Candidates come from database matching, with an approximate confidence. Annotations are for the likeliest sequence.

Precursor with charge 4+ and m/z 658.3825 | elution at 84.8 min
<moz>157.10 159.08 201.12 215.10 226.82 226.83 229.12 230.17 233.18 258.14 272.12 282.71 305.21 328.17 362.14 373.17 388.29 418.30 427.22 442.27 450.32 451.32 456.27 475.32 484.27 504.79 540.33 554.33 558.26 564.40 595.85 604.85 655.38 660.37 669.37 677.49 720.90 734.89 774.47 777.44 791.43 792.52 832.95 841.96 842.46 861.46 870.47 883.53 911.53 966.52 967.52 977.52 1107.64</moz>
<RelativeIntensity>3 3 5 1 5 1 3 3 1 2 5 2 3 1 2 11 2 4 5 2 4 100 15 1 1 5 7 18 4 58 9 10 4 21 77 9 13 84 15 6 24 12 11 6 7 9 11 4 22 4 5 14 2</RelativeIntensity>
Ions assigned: {"157.10": "internal GV", "159.08": "internal TG", "201.12": "internal VT", "215.10": "internal VD", "229.12": "internal VE", "258.14": "internal TGV", "272.12": "internal GVD", "282.71": "y2²⁺", "305.21": "tag ion", "362.14": "internal TEM", "373.17": "internal TGVD", "418.30": "b1", "427.22": "internal PVTE", "451.32": "y1", "456.27": "b5²⁺", "504.79": "b6²⁺", "554.33": "b7²⁺", "558.26": "internal PVTEM", "564.40": "y2", "595.85": "b8-H2O²⁺", "604.85": "b8²⁺", "660.37": "b9-H2O²⁺", "669.37": "b9²⁺", "677.49": "y3", "734.89": "b10²⁺", "774.47": "b4", "791.43": "b11²⁺", "792.52": "y4", "832.95": "b12-H2O²⁺", "841.96": "b12²⁺", "842.46": "b12²⁺ isotope", "861.46": "b13-H2O²⁺", "870.47": "b13²⁺", "883.53": "a5", "911.53": "b5", "977.52": "b15²⁺", "1107.64": "b7"}
Leading candidate: (+304.21)-IQVEHPVTEMITGVDLIK(+304.21) (confidence 0.99)
Modifications: a TMTpro tag on the N-terminus and a TMTpro tag on K18; Formula: C106[13C]14H202N24[15N]4O34S; Mass error: -0.0 ppm; Explained intensity: 90%; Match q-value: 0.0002; Stretches of unproven order: Q2-E4

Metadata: For digestion, trypsin was used. Measurements were performed with Orbitrap Fusion Lumos as the instrument.